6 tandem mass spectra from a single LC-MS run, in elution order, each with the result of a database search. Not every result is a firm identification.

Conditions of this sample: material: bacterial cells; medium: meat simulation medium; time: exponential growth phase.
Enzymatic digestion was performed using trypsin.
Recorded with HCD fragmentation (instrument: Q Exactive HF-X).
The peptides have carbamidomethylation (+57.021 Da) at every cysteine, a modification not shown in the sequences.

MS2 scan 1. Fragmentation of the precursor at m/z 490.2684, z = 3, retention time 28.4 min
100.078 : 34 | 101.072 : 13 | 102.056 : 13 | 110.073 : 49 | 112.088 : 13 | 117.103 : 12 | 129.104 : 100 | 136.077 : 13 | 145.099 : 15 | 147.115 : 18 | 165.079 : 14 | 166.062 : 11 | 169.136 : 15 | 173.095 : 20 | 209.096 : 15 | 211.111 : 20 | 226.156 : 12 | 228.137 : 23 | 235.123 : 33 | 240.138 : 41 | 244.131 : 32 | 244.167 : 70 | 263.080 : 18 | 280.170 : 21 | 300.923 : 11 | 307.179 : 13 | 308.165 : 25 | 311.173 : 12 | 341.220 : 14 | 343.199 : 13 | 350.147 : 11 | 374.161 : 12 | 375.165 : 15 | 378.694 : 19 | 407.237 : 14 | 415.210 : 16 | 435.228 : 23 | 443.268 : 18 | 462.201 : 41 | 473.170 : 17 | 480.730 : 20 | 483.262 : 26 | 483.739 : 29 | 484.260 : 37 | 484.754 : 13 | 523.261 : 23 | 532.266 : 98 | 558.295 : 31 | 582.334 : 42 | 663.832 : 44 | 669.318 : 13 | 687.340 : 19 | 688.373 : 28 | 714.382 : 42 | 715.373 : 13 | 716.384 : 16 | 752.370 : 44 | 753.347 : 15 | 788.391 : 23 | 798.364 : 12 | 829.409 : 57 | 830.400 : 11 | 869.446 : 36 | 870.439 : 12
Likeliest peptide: EKTAAVVT(-h2o)EDAQPK (prob. 40%); or EKT(-h2o)AAVVTEDAQPK (prob. 30%); or E(-h2o)KTAAVVTEDAQPK (prob. 5%)
The doubt is over which residue is modified.
Labelled peaks for the leading candidate:
101.072: imm. Q
102.056: a1
129.104: y1-H2O
147.115: y1
226.156: y2-H2O
240.138: b2-H2O
244.131: int. TAA
244.167: y2
341.220: int. AAVV
343.199: int. TAAV
435.228: y8^2
443.268: y4
483.262: b5-H2O
484.260: precursor-H2O^3
558.295: y5
582.334: b6-H2O
687.340: y6
752.370: y7-H2O
753.347: y7-NH3
869.446: y8

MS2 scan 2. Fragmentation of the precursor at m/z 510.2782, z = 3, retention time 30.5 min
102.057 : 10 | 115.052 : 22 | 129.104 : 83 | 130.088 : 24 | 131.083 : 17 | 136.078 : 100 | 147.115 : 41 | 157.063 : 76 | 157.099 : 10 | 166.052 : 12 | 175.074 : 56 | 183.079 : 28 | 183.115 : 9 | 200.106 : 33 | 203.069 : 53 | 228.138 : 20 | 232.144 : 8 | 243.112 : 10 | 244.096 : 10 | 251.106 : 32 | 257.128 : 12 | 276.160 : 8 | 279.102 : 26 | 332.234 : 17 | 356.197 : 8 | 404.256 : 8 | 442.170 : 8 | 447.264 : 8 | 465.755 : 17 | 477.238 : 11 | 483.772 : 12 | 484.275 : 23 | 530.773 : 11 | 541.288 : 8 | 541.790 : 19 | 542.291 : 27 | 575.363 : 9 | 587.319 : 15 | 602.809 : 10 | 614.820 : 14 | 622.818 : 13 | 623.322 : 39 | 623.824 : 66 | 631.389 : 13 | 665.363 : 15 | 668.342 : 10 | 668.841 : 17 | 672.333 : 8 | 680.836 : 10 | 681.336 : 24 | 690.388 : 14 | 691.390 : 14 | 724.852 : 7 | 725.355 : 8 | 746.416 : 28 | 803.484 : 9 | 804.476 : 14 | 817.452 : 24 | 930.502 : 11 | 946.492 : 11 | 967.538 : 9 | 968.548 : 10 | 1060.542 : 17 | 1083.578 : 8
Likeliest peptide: AQGVINEAN(deam)NLKEK (prob. 95%)
Calculated monoisotopic mass: 1527.7893 Da; Matched intensity: 29%; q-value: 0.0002; From protein: Peptide chain release factor 2 (prfB, A0A7Z8G717); Location: 33-46; Organism: Carnobacterium divergens; Residues whose order the peaks leave open: A1-Q2, N10-L11
Labelled peaks:
102.057: imm. E
129.104: y1-H2O
130.088: y1-NH3
147.115: y1
183.079: b2-NH3
200.106: b2
257.128: b3
276.160: y2
356.197: b4
404.256: y3
530.773: y9^2
587.319: y10^2
631.389: y5
665.363: y12^2
746.416: y6
817.452: y7
946.492: y8
1060.542: y9

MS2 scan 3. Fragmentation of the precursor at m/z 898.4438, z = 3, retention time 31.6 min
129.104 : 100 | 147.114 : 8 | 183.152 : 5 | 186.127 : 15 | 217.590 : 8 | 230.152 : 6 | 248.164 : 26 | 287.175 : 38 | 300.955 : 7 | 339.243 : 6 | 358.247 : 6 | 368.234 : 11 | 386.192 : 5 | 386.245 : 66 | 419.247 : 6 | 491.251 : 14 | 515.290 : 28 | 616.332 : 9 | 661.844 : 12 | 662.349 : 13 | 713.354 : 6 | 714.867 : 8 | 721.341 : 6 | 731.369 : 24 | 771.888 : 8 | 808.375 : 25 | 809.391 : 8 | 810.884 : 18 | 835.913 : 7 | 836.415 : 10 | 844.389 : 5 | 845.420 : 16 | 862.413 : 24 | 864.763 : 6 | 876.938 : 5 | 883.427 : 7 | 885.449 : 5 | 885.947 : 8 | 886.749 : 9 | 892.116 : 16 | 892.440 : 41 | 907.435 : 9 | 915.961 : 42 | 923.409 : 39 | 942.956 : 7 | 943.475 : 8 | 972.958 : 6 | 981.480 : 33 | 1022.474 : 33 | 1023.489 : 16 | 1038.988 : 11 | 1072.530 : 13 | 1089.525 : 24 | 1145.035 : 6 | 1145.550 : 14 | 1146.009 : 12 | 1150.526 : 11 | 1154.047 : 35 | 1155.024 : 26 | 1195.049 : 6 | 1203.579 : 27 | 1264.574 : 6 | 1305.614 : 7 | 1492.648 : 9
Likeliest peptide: TGKVETDMPIKNNNQVDSTENETK selected as M+1 (prob. 99%)
Calculated monoisotopic mass: 2691.2658 Da; Matched intensity: 82%; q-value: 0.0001; From protein: Multidrug ABC transporter ATP-binding protein (CKN69_10305, A0A7Z8CXA4); Location: 533-556; Organism: Carnobacterium divergens; Residues whose order the peaks leave open: T1-K3, P9-I10, T19-E20, N21-E22
Labelled peaks:
129.104: y1-H2O
147.114: y1
186.127: int. GK
230.152: y2-H2O
248.164: y2
287.175: b3
339.243: int. PIK
358.247: a4
368.234: b4-H2O
386.245: b4
491.251: y4
515.290: b5
616.332: b6
713.354: b7-H2O
714.867: b13^2
721.341: y6
731.369: b7
771.888: b14^2
808.375: y7
810.884: y14^2
835.913: b15^2
836.415: b15^2 M+1
844.389: b8-H2O
862.413: b8
876.938: b16-NH3^2
885.449: b16^2
885.947: b16^2 M+1
892.116: precursor-H2O^3
892.440: precursor-NH3^3
907.435: y16-NH3^2
915.961: y16^2
923.409: y8
942.956: b17^2
972.958: y17-NH3^2
981.480: y17^2
1022.474: y9
1038.988: y18^2
1072.530: b10
1089.525: y19^2
1145.035: y20-H2O^2
1150.526: y10
1154.047: y20^2
1195.049: y21-NH3^2
1203.579: y21^2
1264.574: y11
1492.648: y13

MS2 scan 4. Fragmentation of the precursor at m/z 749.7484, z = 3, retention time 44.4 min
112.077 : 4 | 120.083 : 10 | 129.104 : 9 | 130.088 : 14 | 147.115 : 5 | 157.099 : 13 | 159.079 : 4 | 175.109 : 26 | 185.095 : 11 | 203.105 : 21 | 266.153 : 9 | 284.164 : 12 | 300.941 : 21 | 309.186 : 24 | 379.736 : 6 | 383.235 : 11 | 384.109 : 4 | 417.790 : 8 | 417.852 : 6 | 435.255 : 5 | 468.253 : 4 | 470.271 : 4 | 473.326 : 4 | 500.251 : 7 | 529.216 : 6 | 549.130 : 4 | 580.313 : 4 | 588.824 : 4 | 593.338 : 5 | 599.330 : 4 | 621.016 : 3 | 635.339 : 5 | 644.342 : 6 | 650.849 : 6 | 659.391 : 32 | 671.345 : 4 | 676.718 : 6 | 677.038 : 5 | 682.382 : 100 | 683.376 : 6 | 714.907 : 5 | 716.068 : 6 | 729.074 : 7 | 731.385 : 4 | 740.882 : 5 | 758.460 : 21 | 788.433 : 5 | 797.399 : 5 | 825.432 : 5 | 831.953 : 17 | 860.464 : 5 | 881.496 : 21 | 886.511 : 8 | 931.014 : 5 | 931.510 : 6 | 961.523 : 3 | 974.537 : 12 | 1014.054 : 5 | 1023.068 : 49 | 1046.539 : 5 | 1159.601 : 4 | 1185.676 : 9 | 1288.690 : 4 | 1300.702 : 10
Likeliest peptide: TTPSVVSFKN(deam)GEIQVGEVAKR (prob. 99%)
Calculated monoisotopic mass: 2246.1907 Da; Matched intensity: 70%; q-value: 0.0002; Residues whose order the peaks leave open: G11-I13, G16-E17, V18-R21
Labelled peaks:
120.083: imm. F
129.104: int. VG-CO
157.099: int. VG
175.109: a2
185.095: b2-H2O
203.105: b2
266.153: int. PSV-H2O
284.164: int. PSV
379.736: y7^2
383.235: int. PSVV
435.255: y8-NH3^2
468.253: b5-H2O
473.326: y4
593.338: y11^2
650.849: y12^2
659.391: y6
682.382: y19^3
714.907: y13^2
716.068: y20^3
758.460: y7
788.433: y14^2
831.953: y15^2
881.496: y16^2
886.511: y8
931.014: y17^2
931.510: y17^2 M+1
974.537: y18^2
1014.054: y19-H2O^2
1023.068: y19^2
1185.676: y11
1300.702: y12

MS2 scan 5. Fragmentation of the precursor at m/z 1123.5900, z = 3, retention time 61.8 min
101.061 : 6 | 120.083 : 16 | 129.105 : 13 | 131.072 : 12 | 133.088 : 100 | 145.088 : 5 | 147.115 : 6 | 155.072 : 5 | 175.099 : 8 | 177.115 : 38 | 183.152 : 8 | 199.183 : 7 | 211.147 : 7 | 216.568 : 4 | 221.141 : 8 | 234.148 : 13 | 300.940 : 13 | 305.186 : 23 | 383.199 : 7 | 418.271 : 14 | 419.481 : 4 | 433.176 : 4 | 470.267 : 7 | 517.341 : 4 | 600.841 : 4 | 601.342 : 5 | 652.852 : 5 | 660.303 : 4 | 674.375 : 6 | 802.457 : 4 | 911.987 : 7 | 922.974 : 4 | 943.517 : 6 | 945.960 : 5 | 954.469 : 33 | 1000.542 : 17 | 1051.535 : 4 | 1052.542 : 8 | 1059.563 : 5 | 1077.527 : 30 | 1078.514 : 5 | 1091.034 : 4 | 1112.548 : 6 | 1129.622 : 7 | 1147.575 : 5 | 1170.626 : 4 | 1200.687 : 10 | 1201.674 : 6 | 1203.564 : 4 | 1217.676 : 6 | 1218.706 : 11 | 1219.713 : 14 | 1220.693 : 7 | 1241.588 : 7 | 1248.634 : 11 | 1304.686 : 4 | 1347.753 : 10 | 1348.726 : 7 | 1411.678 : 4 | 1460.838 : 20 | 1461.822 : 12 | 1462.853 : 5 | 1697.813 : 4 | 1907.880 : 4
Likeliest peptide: LIGEFNKIDVAFLPIGDNYTM(ox)GPEEAVIASK selected as M+1 (prob. 98%)
Calculated monoisotopic mass: 3366.7057 Da; Matched intensity: 39%; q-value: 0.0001; From protein: UPF0173 metal-dependent hydrolase CKN69_12345 (CKN69_12345, A0A5F0MD53); Location: 151-181; Organism: Carnobacterium divergens; Residues whose order the peaks leave open: L1-K7, I8-V10, P14-I15, G16-N18, P23-A26
Labelled peaks:
120.083: imm. F
129.105: y1-H2O
147.115: y1
199.183: a2
234.148: y2
305.186: y3
383.199: int. PIGD
418.271: y4
517.341: y5
600.841: b11^2
601.342: b11^2 M+1
660.303: int. PIGDNY
674.375: b12^2
802.457: b7
943.517: y9
945.960: y18-NH3^2
954.469: y18^2
1000.542: y10
1129.622: b10
1147.575: y11
1200.687: b11
1248.634: y12
1347.753: b12
1411.678: y13
1460.838: b13
1697.813: y16

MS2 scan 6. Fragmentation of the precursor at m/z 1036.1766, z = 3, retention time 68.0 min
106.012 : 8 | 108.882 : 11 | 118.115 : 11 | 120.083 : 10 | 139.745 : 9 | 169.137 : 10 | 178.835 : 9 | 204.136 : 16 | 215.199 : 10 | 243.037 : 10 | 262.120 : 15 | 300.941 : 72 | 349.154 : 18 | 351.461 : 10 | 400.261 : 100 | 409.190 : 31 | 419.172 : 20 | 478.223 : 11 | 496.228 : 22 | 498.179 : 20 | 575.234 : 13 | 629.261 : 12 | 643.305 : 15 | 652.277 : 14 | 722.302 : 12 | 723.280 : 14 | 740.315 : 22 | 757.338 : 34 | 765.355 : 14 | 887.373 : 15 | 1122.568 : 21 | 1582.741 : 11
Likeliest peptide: M(ox)LEDFIPIYDATVMNNVYEADMIPVGK selected as M+2 (prob. 55%)
Labelled peaks:
120.083: imm. F
204.136: y2
400.261: y4
652.277: b5
765.355: b6
1122.568: y10